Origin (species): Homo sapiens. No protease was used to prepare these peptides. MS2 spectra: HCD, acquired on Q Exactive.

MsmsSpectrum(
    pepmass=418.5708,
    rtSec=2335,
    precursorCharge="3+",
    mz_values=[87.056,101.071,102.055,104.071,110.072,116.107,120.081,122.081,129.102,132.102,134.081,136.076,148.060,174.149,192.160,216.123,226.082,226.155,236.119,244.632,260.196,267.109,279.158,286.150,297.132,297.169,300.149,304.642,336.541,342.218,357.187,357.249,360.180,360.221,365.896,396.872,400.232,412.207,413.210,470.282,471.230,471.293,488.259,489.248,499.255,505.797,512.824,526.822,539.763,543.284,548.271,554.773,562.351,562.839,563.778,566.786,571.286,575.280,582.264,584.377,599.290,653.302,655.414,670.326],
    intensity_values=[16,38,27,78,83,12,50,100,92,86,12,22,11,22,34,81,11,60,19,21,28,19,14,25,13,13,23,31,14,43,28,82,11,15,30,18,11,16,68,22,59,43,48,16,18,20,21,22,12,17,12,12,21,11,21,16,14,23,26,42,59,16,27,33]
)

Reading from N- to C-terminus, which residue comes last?
Leucine or isoleucine (L/I)

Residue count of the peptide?
The peptide is 11 residues long.

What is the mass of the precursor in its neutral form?
The value is 1252.691 Da, the product of (m/z − 1.00728) and 3.

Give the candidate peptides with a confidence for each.
REANQAINPKL
How sure: firm, 99%

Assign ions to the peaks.
132.102 -> y1; 357.249 -> y3; 599.290 -> b5; 471.230 -> b4; 471.293 -> y4; 584.377 -> y5; 101.071 -> immonium Q; 670.326 -> b6; 260.196 -> y2; 357.187 -> b3; 655.414 -> y6; 102.055 -> immonium E; 582.264 -> b5-NH3; 286.150 -> b2; 300.149 -> b5++; 236.119 -> b4++; 653.302 -> b6-NH3; 489.248 -> b9-NH3++; 87.056 -> immonium N

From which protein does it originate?
Probable ATP-dependent RNA helicase DDX5 (DDX5, P17844), residues 461 to 471.

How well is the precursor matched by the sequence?
The calculated value is m/z 418.5702, and the resulting error is +1.4 ppm.